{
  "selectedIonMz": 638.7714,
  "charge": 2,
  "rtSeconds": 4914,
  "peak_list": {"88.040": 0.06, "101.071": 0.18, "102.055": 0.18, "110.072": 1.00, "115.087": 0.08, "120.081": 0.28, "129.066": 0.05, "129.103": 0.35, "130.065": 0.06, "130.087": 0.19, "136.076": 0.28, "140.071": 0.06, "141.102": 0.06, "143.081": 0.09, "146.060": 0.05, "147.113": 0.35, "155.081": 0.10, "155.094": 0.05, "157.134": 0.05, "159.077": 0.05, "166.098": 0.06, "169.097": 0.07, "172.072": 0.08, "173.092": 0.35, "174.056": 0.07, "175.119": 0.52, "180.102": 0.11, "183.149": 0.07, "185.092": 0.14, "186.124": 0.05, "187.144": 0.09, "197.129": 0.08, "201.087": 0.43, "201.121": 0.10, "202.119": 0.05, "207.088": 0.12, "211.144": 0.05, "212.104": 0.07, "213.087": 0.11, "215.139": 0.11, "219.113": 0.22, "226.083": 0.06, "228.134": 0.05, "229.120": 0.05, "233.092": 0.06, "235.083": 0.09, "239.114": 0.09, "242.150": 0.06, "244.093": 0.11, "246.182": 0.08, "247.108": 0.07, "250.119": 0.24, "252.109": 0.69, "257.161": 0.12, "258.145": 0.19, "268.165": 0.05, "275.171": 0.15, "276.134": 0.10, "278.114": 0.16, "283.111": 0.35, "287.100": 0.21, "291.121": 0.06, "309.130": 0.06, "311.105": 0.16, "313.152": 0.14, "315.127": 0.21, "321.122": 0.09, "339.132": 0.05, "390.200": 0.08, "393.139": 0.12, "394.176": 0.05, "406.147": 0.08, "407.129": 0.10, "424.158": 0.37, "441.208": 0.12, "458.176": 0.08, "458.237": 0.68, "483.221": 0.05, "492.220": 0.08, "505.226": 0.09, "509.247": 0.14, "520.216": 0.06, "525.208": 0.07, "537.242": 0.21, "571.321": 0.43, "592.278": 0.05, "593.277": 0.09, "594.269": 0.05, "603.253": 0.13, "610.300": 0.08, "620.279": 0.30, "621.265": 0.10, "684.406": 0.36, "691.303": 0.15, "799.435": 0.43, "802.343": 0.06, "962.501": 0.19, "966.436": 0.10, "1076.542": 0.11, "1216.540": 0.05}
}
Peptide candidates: {"M(ox)YFQWDDQK": "99%"}
Modified residues: oxidation on M1; Chemical formula: C58H77N13O18S; Calculated monoisotopic mass: 1275.5230 Da; Error: +4.1 ppm; Bonds covered: 7 of 8; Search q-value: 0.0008; Source protein: Surfeit locus protein 4 homolog (sft-4, Q18864); Species: Caenorhabditis elegans; Measured neutral mass: 1275.528 Da; Order taken from the database: M1-Y2
Marked peaks:
m/z 88.040: imm. D
m/z 101.071: imm. Q
m/z 120.081: imm. F
m/z 129.103: y1-18
m/z 130.087: y1-17
m/z 136.076: imm. Y
m/z 147.113: y1
m/z 247.108: b2-64
m/z 257.161: y2-18
m/z 258.145: y2-17
m/z 275.171: y2
m/z 283.111: a2
m/z 311.105: b2
m/z 390.200: y3
m/z 394.176: b3-64
m/z 458.176: b3
m/z 505.226: y4
m/z 691.303: y5
m/z 802.343: y6-17
m/z 966.436: y7

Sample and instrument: Species in the dataset: Caenorhabditis elegans and Homo sapiens. Proteins were digested with trypsin. Instrument: Q Exactive HF (fragmentation by HCD).